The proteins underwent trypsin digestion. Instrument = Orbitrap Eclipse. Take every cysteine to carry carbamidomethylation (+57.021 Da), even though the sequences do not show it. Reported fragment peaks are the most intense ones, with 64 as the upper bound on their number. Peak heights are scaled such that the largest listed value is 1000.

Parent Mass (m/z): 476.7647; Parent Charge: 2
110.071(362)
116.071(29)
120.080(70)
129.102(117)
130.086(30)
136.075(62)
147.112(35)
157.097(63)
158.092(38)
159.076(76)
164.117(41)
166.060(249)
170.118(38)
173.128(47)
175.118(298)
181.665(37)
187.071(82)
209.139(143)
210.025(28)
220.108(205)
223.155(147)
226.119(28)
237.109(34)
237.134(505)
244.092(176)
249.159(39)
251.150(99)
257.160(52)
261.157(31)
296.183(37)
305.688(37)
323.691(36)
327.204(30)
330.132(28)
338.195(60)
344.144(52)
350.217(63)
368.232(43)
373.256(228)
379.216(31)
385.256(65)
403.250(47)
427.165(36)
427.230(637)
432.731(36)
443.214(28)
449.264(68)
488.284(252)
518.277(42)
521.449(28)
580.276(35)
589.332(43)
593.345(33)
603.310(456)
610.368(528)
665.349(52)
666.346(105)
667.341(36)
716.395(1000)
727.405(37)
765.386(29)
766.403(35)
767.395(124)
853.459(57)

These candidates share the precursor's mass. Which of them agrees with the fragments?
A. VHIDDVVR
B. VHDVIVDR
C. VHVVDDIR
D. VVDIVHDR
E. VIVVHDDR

A fits best.

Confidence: high, 99%
Assignments:
immonium H: 110.071
y1-NH3+: 158.092
y1+: 175.118
a2+: 209.139
int HI-CO: 223.155
b2+: 237.134
int HI: 251.150
y2-NH3+: 257.160
int DDV: 330.132
int IDD: 344.144
b3+: 350.217
y3+: 373.256
y7++: 427.230
int IDDV: 443.214
y4+: 488.284
b5+: 580.276
y5+: 603.310
y6+: 716.395
y7+: 853.459